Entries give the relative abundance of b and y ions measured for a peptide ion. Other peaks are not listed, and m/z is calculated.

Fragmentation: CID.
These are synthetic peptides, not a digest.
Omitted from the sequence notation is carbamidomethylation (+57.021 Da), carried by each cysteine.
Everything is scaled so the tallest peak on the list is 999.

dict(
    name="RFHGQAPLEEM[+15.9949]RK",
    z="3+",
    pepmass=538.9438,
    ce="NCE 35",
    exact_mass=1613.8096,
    ms2=[(221.1215, 56, "b3++"), (225.6283, 33, "y3++"), (249.6322, 53, "b4++"), (290.1496, 25, "y4++"), (303.2139, 45, "y2+"), (304.1768, 85, "b2+"), (313.6615, 961, "b5++"), (349.1801, 698, "b6++"), (354.6709, 45, "y5++"), (397.7065, 148, "b7++"), (411.2129, 64, "y6++"), (441.2357, 208, "b3+"), (450.2493, 214, "y3+"), (454.2485, 308, "b8++"), (459.7393, 788, "y7++"), (495.2579, 396, "y8++"), (498.2572, 211, "b4+"), (559.2872, 48, "y9++"), (579.2919, 192, "y4+"), (583.2911, 153, "b10++"), (587.7979, 101, "y10++"), (626.3157, 285, "b5+"), (656.3273, 66, "y11++"), (697.3528, 999, "b6+"), (708.3345, 440, "y5+"), (729.8616, 95, "y12++"), (734.8593, 165, "b12++"), (794.4056, 25, "b7+"), (821.4186, 151, "y6+"), (907.4897, 99, "b8+"), (918.4713, 494, "y7+"), (989.5084, 71, "y8+"), (1036.5323, 40, "b9+"), (1117.5670, 9, "y9+"), (1165.5748, 17, "b10+")]
)

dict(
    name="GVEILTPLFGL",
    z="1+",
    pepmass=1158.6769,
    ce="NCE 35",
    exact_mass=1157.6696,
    ms2=[(449.2758, 20, "y4+"), (512.3079, 37, "b5+"), (546.3286, 413, "y5+"), (613.3555, 117, "b6+"), (647.3763, 133, "y6+"), (710.4083, 34, "b7+"), (760.4603, 33, "y7+"), (823.4924, 84, "b8+"), (873.5444, 57, "y8+"), (970.5608, 473, "b9+"), (1002.5870, 24, "y9+"), (1027.5823, 999, "b10+")]
)

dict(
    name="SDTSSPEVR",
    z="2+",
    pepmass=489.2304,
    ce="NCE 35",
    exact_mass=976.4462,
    ms2=[(175.1190, 275, "y1+"), (203.0663, 282, "b2+"), (250.6450, 7, "y4++"), (274.1874, 114, "y2+"), (294.1610, 14, "y5++"), (304.1139, 258, "b3+"), (388.2009, 427, "y7++"), (391.1460, 162, "b4+"), (403.2299, 45, "y3+"), (478.1780, 479, "b5+"), (500.2827, 999, "y4+"), (575.2308, 44, "b6+"), (587.3148, 718, "y5+"), (674.3468, 478, "y6+"), (704.2733, 56, "b7+"), (775.3945, 578, "y7+"), (803.3417, 259, "b8+"), (890.4214, 5, "y8+")]
)

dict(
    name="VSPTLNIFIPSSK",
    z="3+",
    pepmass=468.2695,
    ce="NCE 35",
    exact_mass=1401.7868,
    ms2=[(147.1128, 36, "y1+"), (161.0921, 1, "y3++"), (187.1077, 123, "b2+"), (209.6185, 119, "y4++"), (234.1448, 11, "y2+"), (266.1605, 71, "y5++"), (284.1605, 39, "b3+"), (321.1768, 76, "y3+"), (339.6947, 235, "y6++"), (385.2082, 27, "b4+"), (396.2367, 558, "y7++"), (418.2296, 837, "y4+"), (453.2582, 150, "y8++"), (498.2922, 54, "b5+"), (531.3137, 414, "y5+"), (560.3240, 47, "y10++"), (608.8505, 999, "y11++"), (612.3351, 390, "b6+"), (652.3665, 38, "y12++"), (678.3821, 614, "y6+"), (725.4192, 275, "b7+"), (791.4662, 46, "y7+"), (872.4876, 184, "b8+"), (985.5717, 32, "b9+")]
)

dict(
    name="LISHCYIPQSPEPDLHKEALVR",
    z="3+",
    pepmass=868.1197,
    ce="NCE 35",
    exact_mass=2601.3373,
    ms2=[(274.1874, 3, "y2+"), (294.1792, 9, "y5++"), (306.1521, 3, "b5++"), (314.2074, 10, "b3+"), (358.2267, 5, "y6++"), (387.2714, 19, "y3+"), (426.7561, 41, "y7++"), (444.2258, 8, "b7++"), (451.2664, 35, "b4+"), (458.3085, 50, "y4+"), (483.2982, 142, "y8++"), (556.7815, 3, "b9++"), (587.3511, 92, "y5+"), (589.3380, 256, "y10++"), (600.2975, 27, "b10++"), (611.2970, 58, "b5+"), (653.8593, 29, "y11++"), (702.3857, 328, "y12++"), (713.3452, 20, "b12++"), (715.4461, 110, "y6+"), (745.9017, 173, "y13++"), (774.3604, 170, "b6+"), (819.3851, 19, "b14++"), (852.5050, 133, "y7+"), (858.4574, 999, "y15++"), (887.4444, 435, "b7+"), (914.9995, 157, "y16++"), (944.4565, 33, "b16++"), (965.5891, 61, "y8+"), (984.4971, 12, "b8+"), (996.5311, 242, "y17++"), (1008.5040, 18, "b17++"), (1073.0253, 48, "b18++"), (1076.5464, 288, "y18++"), (1080.6160, 21, "y9+"), (1108.5438, 27, "b19++"), (1112.5558, 83, "b9+"), (1145.0759, 23, "y19++"), (1177.6688, 153, "y10+"), (1188.5919, 185, "y20++"), (1199.5878, 73, "b10+"), (1214.6201, 55, "b21++"), (1296.6405, 6, "b11+"), (1306.7114, 28, "y11+"), (1403.7642, 76, "y12+"), (1425.6831, 82, "b12+"), (1490.7961, 29, "y13+"), (1618.8547, 2, "y14+"), (1637.7628, 26, "b14+"), (1715.9075, 6, "y15+"), (1750.8469, 6, "b15+")]
)

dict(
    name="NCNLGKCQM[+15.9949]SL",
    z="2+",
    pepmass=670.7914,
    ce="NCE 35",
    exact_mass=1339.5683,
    ms2=[(219.1339, 43, "y2+"), (275.0808, 313, "b2+"), (344.1658, 5, "b6++"), (366.1693, 107, "y3+"), (389.1238, 235, "b3+"), (420.1911, 2, "y7++"), (424.1811, 4, "b7++"), (488.2104, 59, "b8++"), (494.2279, 47, "y4+"), (502.2079, 619, "b4+"), (533.7546, 48, "y9++"), (559.2293, 111, "b5+"), (561.7281, 476, "b9++"), (605.2441, 310, "b10++"), (613.7700, 117, "y10++"), (654.2585, 317, "y5+"), (687.3243, 89, "b6+"), (782.3535, 154, "y6+"), (839.3750, 999, "y7+"), (847.3549, 98, "b7+"), (952.4590, 293, "y8+"), (975.4135, 239, "b8+"), (1066.5020, 354, "y9+"), (1122.4489, 72, "b9+"), (1209.4810, 3, "b10+"), (1226.5326, 1, "y10+")]
)

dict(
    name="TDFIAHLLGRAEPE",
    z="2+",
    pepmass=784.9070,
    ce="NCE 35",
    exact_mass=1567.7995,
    ms2=[(245.1132, 231, "y2+"), (364.1503, 89, "b3+"), (374.1558, 6, "y3+"), (386.2034, 6, "y7++"), (399.7109, 2, "b7++"), (442.7455, 1, "y8++"), (445.1929, 5, "y4+"), (456.2529, 4, "b8++"), (477.2344, 27, "b4+"), (484.7636, 2, "b9++"), (511.2749, 43, "y9++"), (546.7935, 23, "y10++"), (548.2715, 37, "b5+"), (562.8142, 72, "b10++"), (598.3328, 77, "b11++"), (601.2940, 66, "y5+"), (603.3355, 30, "y11++"), (658.3155, 333, "y6+"), (662.8541, 999, "b12++"), (676.8697, 283, "y12++"), (685.3304, 149, "b6+"), (711.3804, 128, "b13++"), (734.3832, 12, "y13++"), (771.3995, 346, "y7+"), (798.4145, 169, "b7+"), (884.4836, 268, "y8+"), (911.4985, 206, "b8+"), (968.5200, 47, "b9+"), (1021.5425, 284, "y9+"), (1092.5796, 218, "y10+"), (1124.6211, 61, "b10+"), (1195.6582, 67, "b11+"), (1205.6637, 21, "y11+"), (1324.7008, 677, "b12+"), (1352.7321, 4, "y12+"), (1467.7590, 1, "y13+")]
)

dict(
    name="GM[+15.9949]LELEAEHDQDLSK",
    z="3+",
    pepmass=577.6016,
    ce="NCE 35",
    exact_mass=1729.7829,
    ms2=[(174.1181, 1, "y3++"), (205.0641, 56, "b2+"), (234.1448, 3, "y2+"), (318.1482, 31, "b3+"), (347.2289, 19, "y3+"), (353.1743, 3, "y6++"), (421.7038, 17, "y7++"), (447.1908, 24, "b4+"), (462.2558, 2, "y4+"), (486.2251, 30, "y8++"), (521.7437, 68, "y9++"), (560.2748, 53, "b5+"), (571.2451, 118, "b10++"), (586.2650, 47, "y10++"), (590.3144, 11, "y5+"), (635.2744, 2, "b11++"), (642.8069, 226, "y11++"), (689.3174, 14, "b6+"), (692.7879, 13, "b12++"), (707.3282, 226, "y12++"), (749.3300, 8, "b13++"), (760.3546, 13, "b7+"), (763.8703, 999, "y13++"), (792.8459, 19, "b14++"), (837.3880, 8, "y14++"), (842.4003, 6, "y7+"), (971.4429, 6, "y8+"), (1042.4800, 3, "y9+")]
)

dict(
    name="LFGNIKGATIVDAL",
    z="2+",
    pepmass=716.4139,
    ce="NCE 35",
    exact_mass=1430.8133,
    ms2=[(203.1390, 8, "y2+"), (261.1598, 30, "b2+"), (318.1660, 83, "y3+"), (318.1812, 83, "b3+"), (401.2345, 1, "b8++"), (417.2344, 96, "y4+"), (432.2242, 42, "b4+"), (444.2635, 2, "y9++"), (451.7584, 5, "b9++"), (508.3004, 43, "b10++"), (530.3184, 45, "y5+"), (545.3082, 144, "b5+"), (557.8270, 89, "y11++"), (557.8346, 89, "b11++"), (586.3377, 38, "y12++"), (615.3481, 999, "b12++"), (631.3661, 67, "y6+"), (650.8666, 868, "b13++"), (659.8719, 45, "y13++"), (673.4032, 74, "b6+"), (702.4033, 17, "y7+"), (730.4246, 10, "b7+"), (759.4247, 28, "y8+"), (801.4617, 133, "b8+"), (887.5197, 116, "y9+"), (902.5094, 119, "b9+"), (1000.6037, 35, "y10+"), (1015.5935, 390, "b10+"), (1114.6466, 463, "y11+"), (1114.6619, 463, "b11+"), (1171.6681, 93, "y12+"), (1229.6888, 86, "b12+"), (1300.7260, 15, "b13+"), (1318.7366, 2, "y13+")]
)

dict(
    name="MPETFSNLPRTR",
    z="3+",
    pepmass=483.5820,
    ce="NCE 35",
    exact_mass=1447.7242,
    ms2=[(175.1190, 1, "y1+"), (216.6375, 1, "y3++"), (229.1005, 15, "b2+"), (265.1639, 3, "y4++"), (276.1666, 1, "y2+"), (321.7059, 5, "y5++"), (358.1431, 31, "b3+"), (378.7274, 15, "y6++"), (422.2434, 59, "y7++"), (432.2677, 11, "y3+"), (459.1908, 9, "b4+"), (495.7776, 75, "y8++"), (529.3205, 4, "y4+"), (546.3015, 102, "y9++"), (587.2897, 1, "b10++"), (606.2592, 5, "b5+"), (610.8228, 291, "y10++"), (637.8135, 4, "b11++"), (642.4045, 3, "y5+"), (659.3491, 999, "y11++"), (693.2913, 1, "b6+"), (756.4475, 1, "y6+"), (807.3342, 2, "b7+"), (920.4182, 1, "b8+")]
)

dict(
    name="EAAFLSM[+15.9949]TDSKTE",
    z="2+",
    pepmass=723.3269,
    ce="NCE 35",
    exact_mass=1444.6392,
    ms2=[(249.1081, 192, "y2+"), (272.1241, 45, "b3+"), (377.2031, 118, "y3+"), (414.1762, 35, "y7++"), (419.1925, 84, "b4+"), (464.2351, 173, "y4+"), (514.2343, 285, "y9++"), (532.2766, 194, "b5+"), (579.2620, 272, "y5+"), (587.7684, 168, "y10++"), (599.2764, 203, "b11++"), (619.3086, 68, "b6+"), (623.2870, 173, "y11++"), (649.8003, 899, "b12++"), (680.3098, 235, "y6+"), (766.3440, 87, "b7+"), (827.3452, 220, "y7+"), (867.3917, 263, "b8+"), (914.3771, 999, "y8+"), (982.4186, 184, "b9+"), (1027.4612, 421, "y9+"), (1069.4507, 160, "b10+"), (1174.5297, 162, "y10+"), (1197.5457, 463, "b11+"), (1245.5668, 60, "y11+"), (1298.5933, 109, "b12+"), (1316.6039, 2, "y12+")]
)

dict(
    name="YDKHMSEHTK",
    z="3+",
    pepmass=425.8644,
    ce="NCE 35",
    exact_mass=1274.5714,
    ms2=[(147.1128, 251, "y1+"), (204.0999, 25, "b3++"), (248.1605, 110, "y2+"), (272.6294, 138, "b4++"), (279.0975, 169, "b2+"), (301.1506, 142, "y5++"), (338.1496, 337, "b5++"), (366.6709, 585, "y6++"), (381.6656, 200, "b6++"), (407.1925, 675, "b3+"), (435.2003, 487, "y7++"), (446.1869, 84, "b7++"), (499.2478, 491, "y8++"), (514.7164, 710, "b8++"), (544.2514, 262, "b4+"), (556.7613, 999, "y9++"), (565.2402, 623, "b9++"), (601.2940, 486, "y5+"), (675.2919, 13, "b5+"), (732.3345, 174, "y6+"), (869.3934, 75, "y7+")]
)